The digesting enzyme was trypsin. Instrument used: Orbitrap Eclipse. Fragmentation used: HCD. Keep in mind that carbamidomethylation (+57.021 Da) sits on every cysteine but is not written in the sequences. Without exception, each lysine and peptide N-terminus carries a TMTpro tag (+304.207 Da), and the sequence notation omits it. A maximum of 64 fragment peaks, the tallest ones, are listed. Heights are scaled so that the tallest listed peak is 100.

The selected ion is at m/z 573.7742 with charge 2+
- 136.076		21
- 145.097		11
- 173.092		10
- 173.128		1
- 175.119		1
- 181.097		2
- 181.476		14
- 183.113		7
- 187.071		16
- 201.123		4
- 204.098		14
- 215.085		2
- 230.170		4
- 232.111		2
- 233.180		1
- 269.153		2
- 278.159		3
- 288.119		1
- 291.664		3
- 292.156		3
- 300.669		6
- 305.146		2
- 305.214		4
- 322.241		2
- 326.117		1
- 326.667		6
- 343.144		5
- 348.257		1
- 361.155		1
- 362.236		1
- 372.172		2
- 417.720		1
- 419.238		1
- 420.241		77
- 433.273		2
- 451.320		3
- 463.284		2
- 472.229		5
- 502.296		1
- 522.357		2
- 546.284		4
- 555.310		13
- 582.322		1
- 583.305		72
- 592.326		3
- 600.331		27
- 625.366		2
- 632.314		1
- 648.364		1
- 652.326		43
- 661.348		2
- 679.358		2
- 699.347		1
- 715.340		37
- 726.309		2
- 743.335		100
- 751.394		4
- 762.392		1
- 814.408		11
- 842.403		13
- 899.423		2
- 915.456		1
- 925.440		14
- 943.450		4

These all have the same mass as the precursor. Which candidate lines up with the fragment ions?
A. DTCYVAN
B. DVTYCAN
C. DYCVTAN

Answer: C

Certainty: 0.95
Matched peaks:
136.076: immonium Y
145.097: internal TA-CO
173.092: internal TA
173.128: internal VT-CO
183.113: internal VT-H2O
187.071: y2-NH3
201.123: internal VT
204.098: y2
288.119: y3-NH3
305.146: y3
305.214: intact tag
343.144: internal CVT-H2O
361.155: internal CVT
420.241: b1
555.310: a2
583.305: b2
715.340: a3
743.335: b3
814.408: a4
842.403: b4
915.456: a5
925.440: b5-H2O
943.450: b5